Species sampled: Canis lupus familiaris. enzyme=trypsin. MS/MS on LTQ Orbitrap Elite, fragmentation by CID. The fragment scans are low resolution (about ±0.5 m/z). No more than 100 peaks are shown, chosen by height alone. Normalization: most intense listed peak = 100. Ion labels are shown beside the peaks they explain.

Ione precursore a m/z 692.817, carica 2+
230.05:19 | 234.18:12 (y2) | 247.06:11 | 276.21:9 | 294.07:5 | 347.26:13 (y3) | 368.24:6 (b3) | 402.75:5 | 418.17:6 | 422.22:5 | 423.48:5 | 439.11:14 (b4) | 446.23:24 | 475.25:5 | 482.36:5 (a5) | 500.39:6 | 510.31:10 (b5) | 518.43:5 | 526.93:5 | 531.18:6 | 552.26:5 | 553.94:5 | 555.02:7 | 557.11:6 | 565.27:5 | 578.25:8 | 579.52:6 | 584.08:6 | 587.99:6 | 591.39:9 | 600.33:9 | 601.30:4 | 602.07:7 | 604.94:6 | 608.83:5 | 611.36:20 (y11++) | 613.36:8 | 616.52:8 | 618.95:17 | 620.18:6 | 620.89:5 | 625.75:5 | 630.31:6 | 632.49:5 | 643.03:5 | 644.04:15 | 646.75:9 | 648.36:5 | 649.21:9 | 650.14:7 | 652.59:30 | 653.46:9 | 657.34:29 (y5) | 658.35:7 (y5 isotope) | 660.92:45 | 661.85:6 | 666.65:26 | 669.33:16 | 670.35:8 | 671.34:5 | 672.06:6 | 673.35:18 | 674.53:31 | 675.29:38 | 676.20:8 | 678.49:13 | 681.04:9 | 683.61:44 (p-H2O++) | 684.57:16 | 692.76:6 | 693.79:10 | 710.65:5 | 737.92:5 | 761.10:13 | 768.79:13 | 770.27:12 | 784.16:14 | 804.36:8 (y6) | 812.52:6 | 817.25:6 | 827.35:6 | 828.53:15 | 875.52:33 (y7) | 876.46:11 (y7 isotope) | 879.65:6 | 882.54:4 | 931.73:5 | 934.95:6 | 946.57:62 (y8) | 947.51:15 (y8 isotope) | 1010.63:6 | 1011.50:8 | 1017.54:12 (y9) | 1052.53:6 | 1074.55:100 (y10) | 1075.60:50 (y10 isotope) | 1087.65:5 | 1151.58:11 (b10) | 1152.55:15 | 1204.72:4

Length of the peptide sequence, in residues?
It has 12 residues.

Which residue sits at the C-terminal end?
K = lysine.

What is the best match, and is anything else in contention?
YM[+15.9949]GAAAM[+15.9949]YFISK
Posterior probability: 99%

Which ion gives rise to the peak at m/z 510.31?
At m/z 510.31: b5, corresponding to the first 5 residues (YMGAA), charge 1+.

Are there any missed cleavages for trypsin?
The peptide contains none.

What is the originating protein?
Prostaglandin E synthase 2 (PTGES2, A0A8P0NL47), residues 277 to 288.

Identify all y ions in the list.
y2, y3, y5, y6, y7, y8, y9, y10 and y11.